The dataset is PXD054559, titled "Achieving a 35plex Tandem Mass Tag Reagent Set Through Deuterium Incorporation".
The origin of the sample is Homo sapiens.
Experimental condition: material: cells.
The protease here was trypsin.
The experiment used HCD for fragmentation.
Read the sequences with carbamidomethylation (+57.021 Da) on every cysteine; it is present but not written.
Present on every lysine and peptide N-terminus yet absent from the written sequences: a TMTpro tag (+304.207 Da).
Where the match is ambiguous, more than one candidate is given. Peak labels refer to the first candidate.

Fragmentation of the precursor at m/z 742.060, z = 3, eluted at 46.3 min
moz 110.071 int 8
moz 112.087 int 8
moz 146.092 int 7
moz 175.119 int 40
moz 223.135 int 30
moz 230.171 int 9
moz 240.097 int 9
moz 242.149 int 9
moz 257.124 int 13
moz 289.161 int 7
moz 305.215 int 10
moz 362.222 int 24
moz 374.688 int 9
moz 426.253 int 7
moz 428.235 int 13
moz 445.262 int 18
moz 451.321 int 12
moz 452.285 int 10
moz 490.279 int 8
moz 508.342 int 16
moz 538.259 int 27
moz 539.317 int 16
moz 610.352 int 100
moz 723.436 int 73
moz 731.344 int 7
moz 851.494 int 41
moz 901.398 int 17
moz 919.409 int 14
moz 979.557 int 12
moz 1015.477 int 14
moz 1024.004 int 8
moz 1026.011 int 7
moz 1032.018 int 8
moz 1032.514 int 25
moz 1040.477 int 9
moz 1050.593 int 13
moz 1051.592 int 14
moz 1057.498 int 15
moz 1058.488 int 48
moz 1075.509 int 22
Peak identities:
175.119 → y1
445.262 → y3
223.135 → y3 2+
374.688 → y6 2+
1075.509 → y9
538.259 → y9 2+
452.285 → b1
539.317 → b2
610.352 → b3
723.436 → b4
851.494 → b5
979.557 → b6
1050.593 → b7
428.235 → y3-NH3
731.344 → y6-NH3
1057.498 → y9-H2O
1058.488 → y9-NH3
242.149 → internal-LQ
257.124 → internal-QQ
112.087 → immonium R-NH3
305.215 → intact tag
1051.592 → b7 M+1
Sequence: FSALQQAVPTESTDNRR
Estimated confidence: 0.99
Elemental formula: C88[13C]7H155N27[15N]2O32
Calculated monoisotopic mass: 2223.1568 Da
Intensity explained: 72%
Backbone bonds with an ion: 11 of 16
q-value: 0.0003
Measured neutral mass: 2223.158 Da
Residues whose order the peaks leave open: P9-E11, S12-D14, N15-R16